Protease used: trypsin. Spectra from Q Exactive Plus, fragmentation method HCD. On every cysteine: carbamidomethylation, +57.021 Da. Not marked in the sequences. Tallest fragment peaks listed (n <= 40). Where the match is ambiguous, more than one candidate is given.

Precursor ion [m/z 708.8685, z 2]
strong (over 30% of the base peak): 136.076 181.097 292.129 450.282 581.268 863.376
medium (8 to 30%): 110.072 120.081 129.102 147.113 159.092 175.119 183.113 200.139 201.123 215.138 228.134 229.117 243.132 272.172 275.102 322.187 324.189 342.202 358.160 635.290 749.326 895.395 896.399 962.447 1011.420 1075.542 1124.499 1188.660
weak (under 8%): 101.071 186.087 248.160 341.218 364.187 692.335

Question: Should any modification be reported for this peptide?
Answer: Modifications to report: none.

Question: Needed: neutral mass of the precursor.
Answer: Taking the proton mass 1.00728 off the m/z and then multiplying by 2 gives 1415.722 Da.

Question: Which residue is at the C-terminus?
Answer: Arginine [R].

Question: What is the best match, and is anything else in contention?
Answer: {"IDILVNNGGMSQR": "99%"}

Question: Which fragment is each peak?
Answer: {"y8": 863.38, "b3": 342.20, "y9": 962.45, "b2": 229.12, "y10": 1075.54, "y1": 175.12, "a2": 201.12, "y6": 635.29, "b3-H2O": 324.19, "y7": 749.33, "imm. Q": 101.07}

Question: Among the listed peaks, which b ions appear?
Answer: b2 and b3.

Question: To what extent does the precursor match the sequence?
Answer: Expected m/z 708.8668; deviation +2.4 ppm.

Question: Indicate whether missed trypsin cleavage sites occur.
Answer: Missed cleavages: none.

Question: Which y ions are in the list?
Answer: y1, y6, y7, y8, y9 and y10.